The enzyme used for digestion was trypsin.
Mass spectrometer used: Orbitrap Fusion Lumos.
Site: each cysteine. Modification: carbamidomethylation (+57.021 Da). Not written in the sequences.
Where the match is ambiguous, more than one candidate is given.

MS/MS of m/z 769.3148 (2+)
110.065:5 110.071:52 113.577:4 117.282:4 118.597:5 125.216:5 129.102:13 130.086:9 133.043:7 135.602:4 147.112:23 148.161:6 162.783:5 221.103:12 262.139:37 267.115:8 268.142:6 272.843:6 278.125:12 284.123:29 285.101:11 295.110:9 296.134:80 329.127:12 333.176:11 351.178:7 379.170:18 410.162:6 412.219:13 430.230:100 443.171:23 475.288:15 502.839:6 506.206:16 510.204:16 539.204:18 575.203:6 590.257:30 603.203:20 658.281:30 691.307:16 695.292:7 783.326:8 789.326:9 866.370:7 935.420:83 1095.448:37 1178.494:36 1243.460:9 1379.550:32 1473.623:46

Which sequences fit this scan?
TGHM(+15.99)CPFTCPADK
Reliability: 99%

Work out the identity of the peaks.
| m/z | ion |
|---|---|
| 430.23 | y4+ |
| 935.42 | y8+ |
| 296.13 | b3+ |
| 110.07 | H immonium |
| 262.14 | y2+ |
| 1095.45 | y9+ |
| 1178.49 | y10-CH4SO+ |
| 1379.55 | y11+ |
| 590.26 | y5+ |
| 284.12 | int(PAD) |
| 147.11 | y1+ |
| 443.17 | b4+ |
| 603.20 | b5+ |
| 539.20 | b5-CH4SO+ |
| 379.17 | b4-CH4SO+ |
| 691.31 | y6+ |
| 506.21 | int(CPFT) |
| 412.22 | y4-H2O+ |
| 129.10 | y1-H2O+ |
| 278.13 | b3-H2O+ |
| 329.13 | int(CPA) |
| 285.10 | int(HM(+15.99)) |
| 333.18 | y3+ |
| 130.09 | y1-NH3+ |
| 783.33 | b7-CH4SO+ |
| 133.04 | C(cam) immonium |
| 575.20 | a5+ |
| 268.14 | a3+ |

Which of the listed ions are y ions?
y1, y2, y3, y4, y5, y6, y8, y9 and y11.

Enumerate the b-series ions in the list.
b3, b4 and b5.

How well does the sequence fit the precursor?
Theory gives m/z 769.3153; the error is then -0.6 ppm.

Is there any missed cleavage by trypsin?
No missed cleavages.